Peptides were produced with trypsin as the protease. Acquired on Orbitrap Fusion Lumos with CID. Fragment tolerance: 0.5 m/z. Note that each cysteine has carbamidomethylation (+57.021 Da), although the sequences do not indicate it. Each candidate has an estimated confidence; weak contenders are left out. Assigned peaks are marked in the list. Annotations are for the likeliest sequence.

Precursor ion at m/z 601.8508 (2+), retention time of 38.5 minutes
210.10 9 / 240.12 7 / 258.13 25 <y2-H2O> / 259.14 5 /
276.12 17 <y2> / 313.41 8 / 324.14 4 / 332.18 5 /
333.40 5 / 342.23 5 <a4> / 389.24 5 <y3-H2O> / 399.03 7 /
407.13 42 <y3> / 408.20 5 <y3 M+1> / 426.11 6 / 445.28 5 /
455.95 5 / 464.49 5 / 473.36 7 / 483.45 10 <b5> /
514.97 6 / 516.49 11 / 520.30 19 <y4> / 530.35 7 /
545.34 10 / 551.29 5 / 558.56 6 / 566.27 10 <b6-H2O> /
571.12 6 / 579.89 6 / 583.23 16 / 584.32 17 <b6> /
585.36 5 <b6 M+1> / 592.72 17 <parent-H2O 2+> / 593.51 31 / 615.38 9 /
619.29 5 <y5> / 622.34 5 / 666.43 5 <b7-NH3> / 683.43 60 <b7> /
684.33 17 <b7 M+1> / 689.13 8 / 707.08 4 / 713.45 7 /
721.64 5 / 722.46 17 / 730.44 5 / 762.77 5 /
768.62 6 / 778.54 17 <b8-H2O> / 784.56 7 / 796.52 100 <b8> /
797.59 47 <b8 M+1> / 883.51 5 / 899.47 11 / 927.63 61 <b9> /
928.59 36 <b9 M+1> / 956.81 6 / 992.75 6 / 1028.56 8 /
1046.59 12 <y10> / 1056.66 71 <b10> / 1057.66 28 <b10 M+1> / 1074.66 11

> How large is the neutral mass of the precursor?
The calculation (m/z − 1.00728) × 2 returns 1201.687 Da.

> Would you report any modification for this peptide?
None.

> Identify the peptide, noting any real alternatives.
RGVGLTVLMEK [0.99]